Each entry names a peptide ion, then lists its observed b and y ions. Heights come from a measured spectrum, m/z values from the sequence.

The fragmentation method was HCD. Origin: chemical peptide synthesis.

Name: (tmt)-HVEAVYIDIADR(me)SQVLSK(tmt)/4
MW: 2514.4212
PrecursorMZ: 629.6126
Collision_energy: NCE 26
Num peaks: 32
288.700 3 y3^2
298.174 7 b3^2
333.692 33 b4^2
367.229 2 b1
376.276 12 y1
383.226 40 b5^2
463.308 33 y2
464.758 25 b6^2
521.300 8 b7^2
530.837 4 y7^2
542.633 2 b12^3
571.644 3 b13^3
576.392 20 y3
578.814 30 b8^2
588.351 15 y8^2
595.340 4 b3
614.330 4 b14^3
623.869 51 y9^2
666.377 19 b4
670.874 3 b10^2
675.460 5 y4
680.411 35 y10^2
737.925 100 y11^2
765.446 41 b5
794.467 39 y12^2
813.446 3 b12^2
856.962 2 b13^2
875.999 24 y13^2
920.991 11 b14^2
928.509 19 b6
970.526 8 b15^2
1156.620 4 b8

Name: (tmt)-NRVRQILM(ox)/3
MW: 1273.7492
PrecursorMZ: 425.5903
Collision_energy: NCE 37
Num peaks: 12
166.053 68 y1
250.661 23 b2^2
279.137 9 y2
300.195 9 b3^2
344.213 9 b1
378.246 100 b4^2
392.221 5 y3
442.275 73 b5^2
498.817 50 b6^2
500.314 9 b2
555.359 32 b7^2
599.383 9 b3

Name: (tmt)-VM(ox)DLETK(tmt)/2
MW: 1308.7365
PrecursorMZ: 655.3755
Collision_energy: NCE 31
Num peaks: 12
329.239 46 b1
376.276 19 y1
476.274 10 b2
477.323 41 y2
591.301 65 b3
606.366 22 y3
704.385 8 b4
719.450 100 y4
833.428 19 b5
834.477 17 y5
934.475 7 b6
981.512 19 y6

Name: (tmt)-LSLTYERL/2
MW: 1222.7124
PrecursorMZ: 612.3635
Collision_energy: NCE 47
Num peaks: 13
132.102 8 y1
288.203 41 y2
343.254 65 b1
417.246 6 y3
430.286 100 b2
543.370 78 b3
546.816 2 b7^2
580.309 7 y4
644.418 83 b4
681.357 16 y5
794.441 5 y6
807.481 11 b5
881.473 22 y7

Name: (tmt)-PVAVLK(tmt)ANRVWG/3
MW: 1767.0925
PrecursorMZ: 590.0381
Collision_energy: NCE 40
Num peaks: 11
262.119 25 y2
426.291 55 b2
497.328 100 b3
530.317 31 y7^2
533.873 97 b6^2
596.397 67 b4
626.413 83 b8^2
671.911 77 y10^2
702.368 44 y6
1172.710 53 y8
1342.816 58 y10

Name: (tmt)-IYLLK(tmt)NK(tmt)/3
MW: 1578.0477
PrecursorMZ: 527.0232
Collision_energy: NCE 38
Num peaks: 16
343.254 55 b1
376.276 21 y1
424.292 15 y3^2
480.834 22 y4^2
490.319 31 y2
506.318 28 b2
537.376 34 y5^2
545.375 14 b5^2
602.397 10 b6^2
618.908 100 y6^2
619.402 78 b3
732.486 14 b4
847.577 6 y3
960.661 5 y4
1073.745 2 y5
1236.808 2 y6

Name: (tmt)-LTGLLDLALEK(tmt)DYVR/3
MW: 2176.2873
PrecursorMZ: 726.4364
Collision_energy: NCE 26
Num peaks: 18
175.119 23 y1
343.254 14 b1
437.251 51 y3
444.302 4 b2
455.271 18 y5^2
552.278 4 y4
611.853 5 y8^2
614.407 6 b4
668.395 100 y9^2
782.451 4 y11^2
813.516 8 b11^2
842.518 56 b6
867.504 6 y13^2
871.029 69 b12^2
909.536 3 y5
918.027 21 y14^2
952.561 11 b13^2
1002.095 23 b14^2

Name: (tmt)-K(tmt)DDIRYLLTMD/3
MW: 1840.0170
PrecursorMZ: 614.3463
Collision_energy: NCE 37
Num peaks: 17
134.045 13 y1
265.085 27 y2
294.218 13 b1^2
351.731 37 b2^2
366.133 5 y3
409.245 100 b3^2
465.787 7 b4^2
543.837 16 b5^2
587.428 7 b1
625.369 10 b6^2
681.911 33 b7^2
702.455 8 b2
738.453 34 b8^2
788.977 19 b9^2
817.482 33 b3
1024.550 33 y8
1139.577 6 y9

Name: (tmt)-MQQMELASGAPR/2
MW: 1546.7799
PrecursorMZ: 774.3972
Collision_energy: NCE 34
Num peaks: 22
175.119 29 y1
272.172 54 y2
343.209 11 y3
361.211 100 b1
400.230 26 y4
487.262 26 y5
489.269 60 b2
558.299 23 y6
594.296 5 y11^2
617.328 62 b3
671.383 55 y7
748.368 32 b4
800.426 31 y8
877.411 97 b5
931.467 37 y9
990.495 38 b6
1059.525 34 y10
1061.532 31 b7
1148.564 14 b8
1187.584 62 y11
1205.586 25 b9
1276.623 38 b10

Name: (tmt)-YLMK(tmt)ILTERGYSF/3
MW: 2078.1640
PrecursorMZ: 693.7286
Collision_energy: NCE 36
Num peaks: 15
166.086 91 y1
253.118 73 y2
393.234 90 b1
497.812 86 b4^2
506.318 47 b2
554.354 100 b5^2
610.896 83 b6^2
661.420 56 b7^2
721.914 24 y10^2
725.941 74 b8^2
787.434 44 y11^2
843.976 65 y12^2
859.394 48 y7
972.479 41 y8
1085.563 43 y9

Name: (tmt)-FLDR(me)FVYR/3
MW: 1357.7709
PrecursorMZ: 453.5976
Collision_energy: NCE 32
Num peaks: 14
175.119 33 y1
292.663 5 y4^2
338.182 16 y2
377.239 13 b1
377.722 100 y5^2
388.237 20 b4^2
437.251 21 y3
461.771 14 b5^2
490.323 11 b2
491.777 9 y7^2
511.305 33 b6^2
584.319 27 y4
592.837 28 b7^2
605.350 44 b3

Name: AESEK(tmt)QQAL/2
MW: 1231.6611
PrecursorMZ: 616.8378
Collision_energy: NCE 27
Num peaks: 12
201.087 29 b2
203.139 14 y2
288.119 11 b3
331.198 16 y3
451.743 33 b6^2
515.772 66 b7^2
516.798 24 y7^2
551.291 100 b8^2
774.419 47 b5
816.514 14 y5
902.478 36 b6
1032.589 22 y7

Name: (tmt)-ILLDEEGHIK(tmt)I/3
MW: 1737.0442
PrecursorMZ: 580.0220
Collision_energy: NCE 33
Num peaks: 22
343.254 8 b1
370.255 33 y4^2
398.766 25 y5^2
456.338 9 b2
463.287 11 y6^2
489.360 100 y2
527.808 15 y7^2
568.811 85 b8^2
569.422 10 b3
585.322 3 y8^2
602.444 64 y3
625.353 15 b9^2
641.864 2 y9^2
684.449 28 b4
698.406 5 y10^2
739.503 5 y4
796.524 7 y5
813.492 15 b5
925.567 1 y6
942.535 13 b6
999.556 32 b7
1136.615 1 b8